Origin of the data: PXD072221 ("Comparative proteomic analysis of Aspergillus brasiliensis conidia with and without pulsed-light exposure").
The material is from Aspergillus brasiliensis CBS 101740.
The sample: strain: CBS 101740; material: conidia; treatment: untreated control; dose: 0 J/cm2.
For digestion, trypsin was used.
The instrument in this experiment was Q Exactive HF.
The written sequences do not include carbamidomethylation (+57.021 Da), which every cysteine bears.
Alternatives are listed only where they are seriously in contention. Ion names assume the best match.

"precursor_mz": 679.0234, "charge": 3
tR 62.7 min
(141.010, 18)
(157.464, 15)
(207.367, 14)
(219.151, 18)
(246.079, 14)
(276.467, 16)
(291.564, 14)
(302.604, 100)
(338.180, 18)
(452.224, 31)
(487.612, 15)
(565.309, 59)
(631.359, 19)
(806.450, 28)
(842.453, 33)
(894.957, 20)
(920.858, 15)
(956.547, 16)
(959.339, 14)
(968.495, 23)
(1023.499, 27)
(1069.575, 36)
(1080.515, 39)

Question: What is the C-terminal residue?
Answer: Arginine, i.e. R.

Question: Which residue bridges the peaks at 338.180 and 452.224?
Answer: Delta = 114.044; match: asparagine (N) (residue mass 114.043).

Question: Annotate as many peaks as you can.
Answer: 338.180 y2 | 452.224 y3 | 565.309 y4 | 806.450 y6 | 1023.499 y8 | 1080.515 y9 | 894.957 y15²⁺ | 968.495 y16²⁺ | 631.359 b5 | 842.453 b7 | 1069.575 b10 | 219.151 a2

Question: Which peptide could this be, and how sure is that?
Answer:
1. VFDRLPNLGGCQIINYR - 0.99

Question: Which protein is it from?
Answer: Clathrin heavy chain (ASPBRDRAFT_75887, A0A1L9UI58), residues 145 to 161.

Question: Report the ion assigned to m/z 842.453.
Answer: Peak m/z 842.453 -> b7: the first 7 residues (VFDRLPN), charge 1+.

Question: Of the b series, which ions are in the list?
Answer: b5, b7 and b10.

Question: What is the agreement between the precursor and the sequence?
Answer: The calculated m/z is 679.0229, so the error is +0.7 ppm.